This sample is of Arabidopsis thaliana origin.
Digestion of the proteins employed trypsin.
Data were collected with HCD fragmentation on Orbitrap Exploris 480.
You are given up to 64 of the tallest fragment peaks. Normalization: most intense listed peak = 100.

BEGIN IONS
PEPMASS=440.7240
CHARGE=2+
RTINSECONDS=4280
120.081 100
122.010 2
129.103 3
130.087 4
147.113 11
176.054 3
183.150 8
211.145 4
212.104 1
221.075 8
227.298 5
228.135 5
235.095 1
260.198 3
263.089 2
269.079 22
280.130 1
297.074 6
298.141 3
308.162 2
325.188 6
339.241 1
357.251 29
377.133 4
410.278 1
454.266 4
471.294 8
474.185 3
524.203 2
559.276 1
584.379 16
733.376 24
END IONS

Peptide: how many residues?
The peptide is 7 residues long.

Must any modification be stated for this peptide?
Modified: yes (methylthio (MMTS) blocking on C2).

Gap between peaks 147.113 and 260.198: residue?
Here the gap is 113.085, a match for leucine or isoleucine (L/I) with its residue mass of 113.084.

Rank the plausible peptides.
#1 FC(mmts)LNPIK: 99%

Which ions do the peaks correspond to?
120.081: immonium F
129.103: y1-H2O+
130.087: y1-NH3+
147.113: y1+
183.150: int PI-CO
211.145: int PI
212.104: int NP
228.135: int LN
235.095: int C(mmts)L-CO
260.198: y2+
263.089: int C(mmts)L
269.079: a2+
297.074: b2+
325.188: int LNP
339.241: y3-H2O+
357.251: y3+
377.133: int C(mmts)LN
454.266: y4-NH3+
471.294: y4+
474.185: int C(mmts)LNP
524.203: b4+
584.379: y5+
733.376: y6+

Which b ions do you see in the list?
b2 and b4.